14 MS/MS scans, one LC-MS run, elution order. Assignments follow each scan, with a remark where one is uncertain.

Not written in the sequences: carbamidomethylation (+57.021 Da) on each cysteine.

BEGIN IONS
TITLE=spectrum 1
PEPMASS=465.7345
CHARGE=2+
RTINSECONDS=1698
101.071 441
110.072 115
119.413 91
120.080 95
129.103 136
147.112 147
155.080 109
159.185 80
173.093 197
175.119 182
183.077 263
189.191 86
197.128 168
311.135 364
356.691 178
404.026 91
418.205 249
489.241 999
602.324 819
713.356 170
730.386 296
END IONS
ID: unknown
Observed mass: 929.454 Da

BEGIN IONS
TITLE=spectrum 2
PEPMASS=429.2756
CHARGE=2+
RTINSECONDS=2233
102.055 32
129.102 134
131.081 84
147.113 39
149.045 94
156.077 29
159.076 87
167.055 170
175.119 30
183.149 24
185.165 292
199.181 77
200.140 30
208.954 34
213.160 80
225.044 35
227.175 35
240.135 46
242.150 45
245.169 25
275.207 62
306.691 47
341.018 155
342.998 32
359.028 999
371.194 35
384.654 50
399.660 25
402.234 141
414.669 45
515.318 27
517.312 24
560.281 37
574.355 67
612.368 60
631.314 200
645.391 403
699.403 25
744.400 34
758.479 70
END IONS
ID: VIAGLEKK - 90%
Calculated monoisotopic mass: 856.5382 Da
Explained intensity: 32%
Bonds covered: 5 of 7
Observed mass: 856.537 Da
Residues whose order the peaks leave open: G4-E6
Peak assignments: 147.113 y1; 275.207 y2; 574.355 y5; 645.391 y6; 758.479 y7; 213.160 b2; 129.102 y1-H2O; 185.165 a2; 242.150 int IAG; 371.194 int AGLE; 102.055 imm E

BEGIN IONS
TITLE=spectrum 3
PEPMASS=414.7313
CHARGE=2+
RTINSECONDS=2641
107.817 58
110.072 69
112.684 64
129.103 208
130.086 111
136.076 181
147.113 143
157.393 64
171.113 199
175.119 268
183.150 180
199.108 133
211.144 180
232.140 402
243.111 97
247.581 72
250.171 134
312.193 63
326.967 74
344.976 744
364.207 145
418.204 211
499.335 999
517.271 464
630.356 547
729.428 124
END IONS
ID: TPLVADGR - 98%
Calculated monoisotopic mass: 827.4501 Da
Explained intensity: 47%
Bonds covered: 6 of 7
Observed mass: 827.448 Da
Residues whose order the peaks leave open: A5-D6
Peak assignments: 175.119 y1; 232.140 y2; 418.204 y4; 517.271 y5; 630.356 y6; 364.207 y7^2; 199.108 b2; 312.193 b3; 171.113 a2; 183.150 int PL-CO; 211.144 int PL

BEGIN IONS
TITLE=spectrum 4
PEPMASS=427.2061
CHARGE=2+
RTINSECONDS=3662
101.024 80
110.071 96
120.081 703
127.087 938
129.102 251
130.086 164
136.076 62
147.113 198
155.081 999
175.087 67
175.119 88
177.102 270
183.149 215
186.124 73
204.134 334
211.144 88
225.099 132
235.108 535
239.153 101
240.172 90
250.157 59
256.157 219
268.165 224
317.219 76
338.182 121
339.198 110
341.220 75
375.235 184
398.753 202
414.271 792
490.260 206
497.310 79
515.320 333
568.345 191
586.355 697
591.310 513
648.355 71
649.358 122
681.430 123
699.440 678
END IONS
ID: DFTDVTR - 70%
Observed mass: 852.398 Da
Peak assignments: 175.119 y1; 375.235 y3; 490.260 y4; 591.310 y5; 235.108 a2; 120.081 imm F
Probably mixed in: GPLATPIGK/2 at m/z 427.26, with 147.113 y1; 155.081 b2; 204.134 y2; 268.165 b3; 317.219 y3; 414.271 y4; 515.320 y5; 586.355 y6; 699.440 y7

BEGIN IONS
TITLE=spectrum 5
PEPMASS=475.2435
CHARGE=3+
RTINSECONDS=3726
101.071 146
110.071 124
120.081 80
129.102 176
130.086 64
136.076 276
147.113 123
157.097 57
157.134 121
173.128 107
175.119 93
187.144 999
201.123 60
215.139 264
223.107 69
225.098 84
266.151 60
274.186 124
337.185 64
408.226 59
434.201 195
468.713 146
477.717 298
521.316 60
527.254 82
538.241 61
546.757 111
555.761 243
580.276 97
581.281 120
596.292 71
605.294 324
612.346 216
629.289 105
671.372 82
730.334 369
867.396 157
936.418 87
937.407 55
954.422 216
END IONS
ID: unassigned
Observed mass: 1422.709 Da

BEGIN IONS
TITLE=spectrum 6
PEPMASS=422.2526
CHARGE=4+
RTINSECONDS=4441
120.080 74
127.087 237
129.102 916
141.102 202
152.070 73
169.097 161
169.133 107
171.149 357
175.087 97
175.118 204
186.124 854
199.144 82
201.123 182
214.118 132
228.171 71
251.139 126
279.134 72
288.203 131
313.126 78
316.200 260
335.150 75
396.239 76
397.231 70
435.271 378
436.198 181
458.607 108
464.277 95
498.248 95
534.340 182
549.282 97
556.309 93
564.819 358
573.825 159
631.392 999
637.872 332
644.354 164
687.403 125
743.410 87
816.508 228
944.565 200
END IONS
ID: not identified
Observed mass: 1684.981 Da

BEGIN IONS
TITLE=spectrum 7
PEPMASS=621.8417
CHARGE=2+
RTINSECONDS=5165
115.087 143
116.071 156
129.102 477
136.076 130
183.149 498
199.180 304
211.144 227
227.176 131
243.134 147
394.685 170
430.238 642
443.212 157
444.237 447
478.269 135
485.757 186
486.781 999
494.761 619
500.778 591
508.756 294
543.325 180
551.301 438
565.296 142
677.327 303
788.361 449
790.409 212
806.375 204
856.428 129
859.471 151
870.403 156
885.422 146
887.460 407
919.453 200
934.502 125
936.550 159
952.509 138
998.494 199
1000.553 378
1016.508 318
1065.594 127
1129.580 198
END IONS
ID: unknown
Observed mass: 1241.669 Da

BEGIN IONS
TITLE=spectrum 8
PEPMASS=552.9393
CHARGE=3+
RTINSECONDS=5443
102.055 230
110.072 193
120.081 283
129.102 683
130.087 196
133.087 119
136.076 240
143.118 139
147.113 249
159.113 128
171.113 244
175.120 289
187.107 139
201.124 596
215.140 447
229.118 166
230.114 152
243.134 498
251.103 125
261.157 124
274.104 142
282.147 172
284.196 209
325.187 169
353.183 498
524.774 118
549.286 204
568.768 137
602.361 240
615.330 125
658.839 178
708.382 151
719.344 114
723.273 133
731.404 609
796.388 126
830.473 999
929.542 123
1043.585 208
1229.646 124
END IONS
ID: no confident match
Observed mass: 1655.796 Da

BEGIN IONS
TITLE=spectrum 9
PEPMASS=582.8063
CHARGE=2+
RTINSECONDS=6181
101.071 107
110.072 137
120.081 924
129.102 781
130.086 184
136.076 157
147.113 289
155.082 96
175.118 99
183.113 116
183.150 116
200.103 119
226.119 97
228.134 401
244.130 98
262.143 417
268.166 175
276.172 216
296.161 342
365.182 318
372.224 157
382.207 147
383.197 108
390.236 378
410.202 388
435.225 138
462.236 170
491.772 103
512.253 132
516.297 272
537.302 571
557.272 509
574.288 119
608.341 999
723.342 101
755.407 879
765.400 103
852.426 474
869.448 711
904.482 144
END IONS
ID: not identified
Observed mass: 1163.598 Da

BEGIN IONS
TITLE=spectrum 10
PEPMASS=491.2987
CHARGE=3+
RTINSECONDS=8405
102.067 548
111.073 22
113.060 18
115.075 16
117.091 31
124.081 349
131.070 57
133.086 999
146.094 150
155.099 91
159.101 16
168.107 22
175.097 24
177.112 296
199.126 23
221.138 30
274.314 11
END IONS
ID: unassigned
Observed mass: 1470.874 Da

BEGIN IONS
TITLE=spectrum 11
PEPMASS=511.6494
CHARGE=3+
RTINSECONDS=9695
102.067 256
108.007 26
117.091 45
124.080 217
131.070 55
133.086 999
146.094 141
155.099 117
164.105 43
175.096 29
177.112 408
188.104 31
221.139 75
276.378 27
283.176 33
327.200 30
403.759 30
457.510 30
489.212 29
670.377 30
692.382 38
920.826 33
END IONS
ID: unassigned
Observed mass: 1531.926 Da

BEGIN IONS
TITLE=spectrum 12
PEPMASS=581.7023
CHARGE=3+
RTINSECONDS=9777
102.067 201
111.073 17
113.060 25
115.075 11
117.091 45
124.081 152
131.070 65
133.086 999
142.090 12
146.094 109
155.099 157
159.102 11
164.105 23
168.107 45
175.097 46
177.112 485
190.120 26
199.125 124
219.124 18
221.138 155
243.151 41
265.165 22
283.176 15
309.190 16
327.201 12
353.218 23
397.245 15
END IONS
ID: unassigned
Observed mass: 1742.085 Da

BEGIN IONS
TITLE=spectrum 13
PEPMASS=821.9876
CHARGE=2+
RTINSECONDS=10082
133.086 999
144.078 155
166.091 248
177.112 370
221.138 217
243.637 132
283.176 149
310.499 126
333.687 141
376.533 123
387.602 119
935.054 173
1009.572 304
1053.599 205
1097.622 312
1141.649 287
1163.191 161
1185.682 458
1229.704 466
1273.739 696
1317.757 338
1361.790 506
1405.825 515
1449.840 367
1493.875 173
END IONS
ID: unknown
Observed mass: 1641.961 Da

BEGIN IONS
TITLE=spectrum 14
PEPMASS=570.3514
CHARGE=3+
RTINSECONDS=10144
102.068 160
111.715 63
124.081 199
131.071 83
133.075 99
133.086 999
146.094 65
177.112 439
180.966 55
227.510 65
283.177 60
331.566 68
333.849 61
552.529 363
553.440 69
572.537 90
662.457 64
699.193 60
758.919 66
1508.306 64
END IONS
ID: unidentified
Observed mass: 1708.032 Da

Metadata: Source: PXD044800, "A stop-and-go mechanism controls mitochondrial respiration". Taxonomy: Saccharomyces cerevisiae. Experimental condition: material: mitochondria. The peptides come from proteins digested with trypsin. The measurements were made on Orbitrap Exploris 480.